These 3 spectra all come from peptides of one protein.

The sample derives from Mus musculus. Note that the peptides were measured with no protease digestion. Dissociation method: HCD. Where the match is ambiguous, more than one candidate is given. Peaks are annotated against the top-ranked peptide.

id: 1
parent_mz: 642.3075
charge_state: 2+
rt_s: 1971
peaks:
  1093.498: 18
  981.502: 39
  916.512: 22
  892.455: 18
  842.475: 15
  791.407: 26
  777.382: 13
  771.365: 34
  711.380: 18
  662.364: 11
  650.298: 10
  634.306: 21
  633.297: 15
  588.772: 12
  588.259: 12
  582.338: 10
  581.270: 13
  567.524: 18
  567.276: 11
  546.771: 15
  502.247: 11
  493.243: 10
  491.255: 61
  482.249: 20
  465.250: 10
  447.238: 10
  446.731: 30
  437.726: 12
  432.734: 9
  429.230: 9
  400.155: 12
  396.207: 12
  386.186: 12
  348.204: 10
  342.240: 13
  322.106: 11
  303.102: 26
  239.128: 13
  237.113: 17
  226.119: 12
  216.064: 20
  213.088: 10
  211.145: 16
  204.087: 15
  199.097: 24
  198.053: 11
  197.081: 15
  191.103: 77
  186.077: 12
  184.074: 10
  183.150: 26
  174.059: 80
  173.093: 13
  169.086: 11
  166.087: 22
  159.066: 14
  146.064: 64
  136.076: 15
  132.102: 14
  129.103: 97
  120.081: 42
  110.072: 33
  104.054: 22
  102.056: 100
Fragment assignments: 191.103 -> y2 | 634.306 -> y6 | 771.365 -> y7 | 386.186 -> y7(2+) | 981.502 -> y9 | 491.255 -> y9(2+) | 174.059 -> b1 | 303.102 -> b2 | 400.155 -> b3 | 650.298 -> b5 | 1093.498 -> b9 | 173.093 -> y2-H2O | 482.249 -> y9-H2O(2+) | 546.771 -> y10-H2O(2+) | 588.772 -> b10-H2O(2+) | 146.064 -> a1 | 633.297 -> precursor-H2O(2+) | 183.150 -> PL-CO internal | 211.145 -> PL internal | 348.204 -> PLH internal | 662.364 -> PLHKDA internal | 102.056 -> imm(E) | 104.054 -> imm(M) | 110.072 -> imm(H)
Interpretation: [Acetyl]-MEPLHKDAETA (prob. 0.99)

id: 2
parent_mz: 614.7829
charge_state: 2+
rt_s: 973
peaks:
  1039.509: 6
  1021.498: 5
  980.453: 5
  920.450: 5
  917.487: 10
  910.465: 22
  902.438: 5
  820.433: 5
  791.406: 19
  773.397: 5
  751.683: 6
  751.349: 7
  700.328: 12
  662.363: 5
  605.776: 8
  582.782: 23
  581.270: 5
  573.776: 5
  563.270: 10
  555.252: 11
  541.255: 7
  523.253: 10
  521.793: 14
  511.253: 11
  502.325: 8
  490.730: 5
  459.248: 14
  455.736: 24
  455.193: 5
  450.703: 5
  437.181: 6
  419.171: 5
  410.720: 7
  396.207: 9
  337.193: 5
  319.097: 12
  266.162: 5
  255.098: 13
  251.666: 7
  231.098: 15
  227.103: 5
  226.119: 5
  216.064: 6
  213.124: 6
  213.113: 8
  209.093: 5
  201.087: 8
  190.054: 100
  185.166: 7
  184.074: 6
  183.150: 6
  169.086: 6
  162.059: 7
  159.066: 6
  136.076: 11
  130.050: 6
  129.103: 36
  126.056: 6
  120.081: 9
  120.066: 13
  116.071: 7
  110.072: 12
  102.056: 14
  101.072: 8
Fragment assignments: 120.066 -> y1 | 563.270 -> y5 | 700.328 -> y6 | 910.465 -> y8 | 455.736 -> y8(2+) | 1039.509 -> y9 | 190.054 -> b1 | 319.097 -> b2 | 980.453 -> b8 | 490.730 -> b8(2+) | 555.252 -> b9(2+) | 102.056 -> y1-H2O | 231.098 -> y2-H2O | 1021.498 -> y9-H2O | 511.253 -> y9-H2O(2+) | 255.098 -> b2-CH4SO | 162.059 -> a1 | 582.782 -> precursor-CH4SO(2+) | 605.776 -> precursor-H2O(2+) | 201.087 -> AE internal | 209.093 -> EP-H2O internal | 227.103 -> EP internal | 266.162 -> HK internal | 662.363 -> PLHKDA internal | 110.072 -> imm(H)
Interpretation: [Acetyl]-M[Oxidation]EPLHKDAET (prob. 0.99)

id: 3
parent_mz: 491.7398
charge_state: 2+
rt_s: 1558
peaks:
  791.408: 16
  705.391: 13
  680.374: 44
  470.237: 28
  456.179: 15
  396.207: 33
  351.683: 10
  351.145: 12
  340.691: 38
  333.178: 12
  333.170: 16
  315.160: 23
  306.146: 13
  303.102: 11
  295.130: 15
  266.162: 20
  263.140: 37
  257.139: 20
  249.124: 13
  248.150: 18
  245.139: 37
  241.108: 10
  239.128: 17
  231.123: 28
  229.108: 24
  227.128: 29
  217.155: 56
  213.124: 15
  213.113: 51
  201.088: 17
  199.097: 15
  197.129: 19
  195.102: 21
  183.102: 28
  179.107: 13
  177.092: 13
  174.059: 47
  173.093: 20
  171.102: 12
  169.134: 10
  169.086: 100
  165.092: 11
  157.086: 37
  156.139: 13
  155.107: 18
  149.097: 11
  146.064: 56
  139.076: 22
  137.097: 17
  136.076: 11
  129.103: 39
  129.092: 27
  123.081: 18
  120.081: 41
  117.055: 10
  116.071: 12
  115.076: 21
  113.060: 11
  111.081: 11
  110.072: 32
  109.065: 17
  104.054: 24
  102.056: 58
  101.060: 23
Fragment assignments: 333.178 -> y3 | 470.237 -> y4 | 680.374 -> y6 | 340.691 -> y6(2+) | 174.059 -> b1 | 303.102 -> b2 | 791.408 -> y7-H2O | 396.207 -> y7-H2O(2+) | 146.064 -> a1 | 102.056 -> imm(E) | 104.054 -> imm(M) | 110.072 -> imm(H)
Interpretation: [Acetyl]-MEPLHKDA (prob. 0.98)

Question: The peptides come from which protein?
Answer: Protein stum homolog (Stum, Q0VBF8).

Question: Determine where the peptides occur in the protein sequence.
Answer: MEPLHKDA (1-8), MEPLHKDAET (1-10), MEPLHKDAETA (1-11).

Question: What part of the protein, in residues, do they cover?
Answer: 11 of 141 amino acid residues (8%).